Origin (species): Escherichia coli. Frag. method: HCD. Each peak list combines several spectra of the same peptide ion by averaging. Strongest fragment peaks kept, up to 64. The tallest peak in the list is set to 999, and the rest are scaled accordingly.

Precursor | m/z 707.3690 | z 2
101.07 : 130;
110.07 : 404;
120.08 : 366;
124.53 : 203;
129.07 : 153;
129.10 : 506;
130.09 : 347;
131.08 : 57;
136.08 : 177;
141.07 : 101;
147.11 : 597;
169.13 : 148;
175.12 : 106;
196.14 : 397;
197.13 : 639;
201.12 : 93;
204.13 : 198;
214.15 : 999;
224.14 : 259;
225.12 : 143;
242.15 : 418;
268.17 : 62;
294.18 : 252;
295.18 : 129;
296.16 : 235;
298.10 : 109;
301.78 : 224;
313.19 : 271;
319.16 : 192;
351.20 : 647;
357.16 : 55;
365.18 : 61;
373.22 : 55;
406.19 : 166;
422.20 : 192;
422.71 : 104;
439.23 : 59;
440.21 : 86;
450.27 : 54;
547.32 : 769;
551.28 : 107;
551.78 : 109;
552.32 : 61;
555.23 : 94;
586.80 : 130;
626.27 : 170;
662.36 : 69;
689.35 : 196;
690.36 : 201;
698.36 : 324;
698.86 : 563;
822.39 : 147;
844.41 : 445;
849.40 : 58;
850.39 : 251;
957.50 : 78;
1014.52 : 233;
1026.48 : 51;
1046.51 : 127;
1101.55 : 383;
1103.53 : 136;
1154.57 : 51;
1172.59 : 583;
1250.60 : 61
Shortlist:
- QLASGLHC(cam)PVGFK - 0.99
Modified residues: carbamidomethylation on C8; Calculated monoisotopic mass: 1412.7235 Da; Residues whose order the peaks leave open: Q1-L2, H7-C8
Marked peaks:
ion	m/z
a1	101.07
imm H	110.07
imm F	120.08
y1-H2O	129.10
y1-NH3	130.09
y1	147.11
int(PV-CO)	169.13
int(PV)	197.13
a2	214.15
b2-H2O	224.14
b2-NH3	225.12
b2	242.15
y2	294.18
b3-H2O	295.18
b3-NH3	296.16
int(HC(cam))	298.10
b3	313.19
y3	351.20
int(C(cam)PV)	357.16
y7++	422.71
b5-H2O	439.23
b5-NH3	440.21
y4	450.27
y5	547.32
y10++	551.28
b11-H2O++	551.78
b6-H2O	552.32
y11++	586.80
b7-NH3	690.36
precursor-H2O++	698.36
precursor-NH3++	698.86
y7	844.41
b8-H2O	849.40
b8-NH3	850.39
y8	957.50
y9	1014.52
b10-NH3	1046.51
y10	1101.55
b11-NH3	1103.53
y11-H2O	1154.57
y11	1172.59
b12-NH3	1250.60